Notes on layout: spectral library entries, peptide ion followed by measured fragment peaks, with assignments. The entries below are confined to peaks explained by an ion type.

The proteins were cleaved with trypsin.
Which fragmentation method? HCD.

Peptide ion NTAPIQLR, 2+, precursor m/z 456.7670
mz[70.0658]=56 [Imm-P]
mz[74.0608]=19 [Imm-T]
mz[84.0449]=14 [Imm-Q-NH3]
mz[86.0970]=55 [Imm-L/I]
mz[87.0559]=18 [a1]
mz[101.0714]=12 [Imm-Q]
mz[141.1024]=7 [int. AP-CO]
mz[158.0925]=8 [y1-NH3]
mz[169.0974]=5 [int. AP]
mz[175.1192]=24 [y1]
mz[183.1494]=10 [int. PI-CO]
mz[188.1032]=29 [a2]
mz[198.0876]=23 [b2-H2O]
mz[199.0718]=12 [b2-NH3]
mz[211.1444]=4 [int. PI]
mz[216.0981]=60 [b2]
mz[269.1248]=13 [b3-H2O]
mz[287.1339]=5 [b3]
mz[288.2030]=6 [y2]
mz[313.7030]=29 [y5++]
mz[339.2025]=8 [int. PIQ]
mz[399.2355]=3 [y3-NH3]
mz[416.2615]=12 [y3]
mz[529.3464]=11 [y4]
mz[609.3742]=4 [y5-NH3]
mz[626.3986]=100 [y5]
mz[697.4360]=34 [y6]
Match confidence: 99%

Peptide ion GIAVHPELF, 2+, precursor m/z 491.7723
mz[70.0656]=10 [Imm-P]
mz[72.0813]=15 [Imm-V]
mz[84.0448]=3 [Imm-E-H2O]
mz[86.0968]=44 [Imm-L/I]
mz[102.0551]=3 [Imm-E]
mz[110.0714]=15 [Imm-H]
mz[120.0807]=28 [Imm-F]
mz[143.1176]=100 [a2]
mz[166.0860]=19 [y1]
mz[171.1124]=12 [b2]
mz[199.1071]=1 [int. PE-CO]
mz[214.1544]=1 [a3]
mz[227.1019]=6 [int. PE]
mz[235.1193]=3 [int. HP]
mz[237.1349]=1 [int. VH]
mz[242.1492]=3 [b3]
mz[279.1693]=2 [y2]
mz[284.1959]=1 [int. IAV]
mz[308.1707]=13 [int. AVH]
mz[340.1857]=4 [int. PEL]
mz[346.1493]=2 [int. HPE-H2O]
mz[364.1599]=1 [int. HPE]
mz[450.2818]=2 [a5]
mz[478.2762]=3 [b5]
mz[505.2642]=5 [y4]
mz[624.3132]=2 [y5-H2O]
mz[642.3227]=1 [y5]
mz[704.3703]=3 [b7]
mz[789.4613]=1 [a8]
mz[817.4550]=1 [b8]
Match confidence: 98%

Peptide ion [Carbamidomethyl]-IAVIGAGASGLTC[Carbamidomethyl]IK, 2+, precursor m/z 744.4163
mz[129.1019]=15 [y1-H2O]
mz[130.0860]=6 [y1-NH3]
mz[143.1175]=90 [a1]
mz[147.1124]=6 [y1]
mz[171.1125]=3 [b1]
mz[185.1642]=5 [int. VI-CO]
mz[213.1587]=2 [int. VI]
mz[214.1543]=62 [a2]
mz[242.1490]=100 [b2]
mz[341.2172]=33 [b3]
mz[420.2264]=6 [y3]
mz[511.3240]=2 [b5]
mz[521.2739]=7 [y4]
mz[691.3804]=3 [y6]
mz[778.4096]=5 [y7]
mz[906.4675]=8 [y9]
mz[977.5099]=4 [y10]
mz[1034.5281]=12 [y11]
mz[1147.6138]=6 [y12]
mz[1246.6766]=3 [y13]
Match confidence: 90%